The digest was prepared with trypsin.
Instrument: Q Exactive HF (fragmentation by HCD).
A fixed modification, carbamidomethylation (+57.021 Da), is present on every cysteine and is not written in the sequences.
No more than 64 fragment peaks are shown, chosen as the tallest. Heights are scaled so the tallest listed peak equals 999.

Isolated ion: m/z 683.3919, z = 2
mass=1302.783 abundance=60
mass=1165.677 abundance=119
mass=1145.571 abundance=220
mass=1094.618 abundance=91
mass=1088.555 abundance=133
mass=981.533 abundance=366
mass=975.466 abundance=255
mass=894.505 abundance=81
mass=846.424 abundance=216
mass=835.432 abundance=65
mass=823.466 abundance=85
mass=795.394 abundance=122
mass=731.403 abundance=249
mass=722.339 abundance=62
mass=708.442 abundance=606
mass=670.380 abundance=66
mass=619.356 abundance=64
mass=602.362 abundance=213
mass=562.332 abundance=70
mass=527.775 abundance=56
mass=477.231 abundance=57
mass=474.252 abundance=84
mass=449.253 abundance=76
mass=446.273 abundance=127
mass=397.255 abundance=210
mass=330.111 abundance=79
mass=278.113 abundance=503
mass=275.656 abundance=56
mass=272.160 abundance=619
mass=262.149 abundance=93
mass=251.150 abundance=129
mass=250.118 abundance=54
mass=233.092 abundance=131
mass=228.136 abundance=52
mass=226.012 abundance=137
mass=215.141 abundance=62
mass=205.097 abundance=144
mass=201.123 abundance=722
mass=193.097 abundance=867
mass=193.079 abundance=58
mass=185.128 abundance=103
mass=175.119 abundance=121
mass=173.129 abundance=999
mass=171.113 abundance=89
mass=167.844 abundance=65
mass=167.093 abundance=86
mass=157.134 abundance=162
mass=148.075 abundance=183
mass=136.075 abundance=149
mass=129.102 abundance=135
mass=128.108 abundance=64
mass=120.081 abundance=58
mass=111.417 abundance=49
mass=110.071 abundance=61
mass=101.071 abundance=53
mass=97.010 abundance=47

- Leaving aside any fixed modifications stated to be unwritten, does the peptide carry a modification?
  No reportable modification.

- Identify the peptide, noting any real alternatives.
  TVALSADPTLHLK 99%

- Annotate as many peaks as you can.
  397.255 (y3 +HLK), 708.442 (y6 +PTL), 823.466 (y7 +D), 894.505 (y8 +A), 981.533 (y9 +S), 1094.618 (y10 +L), 201.123 (b2 +TV), 272.160 (b3 +A), 129.102 (y1-H2O), 173.129 (a2), 157.134 (int AL-CO), 171.113 (int VA), 185.128 (int AL), 215.141 (int TL), 251.150 (int LH), 449.253 (int PTLH), 562.332 (int PTLHL), 110.071 (imm H)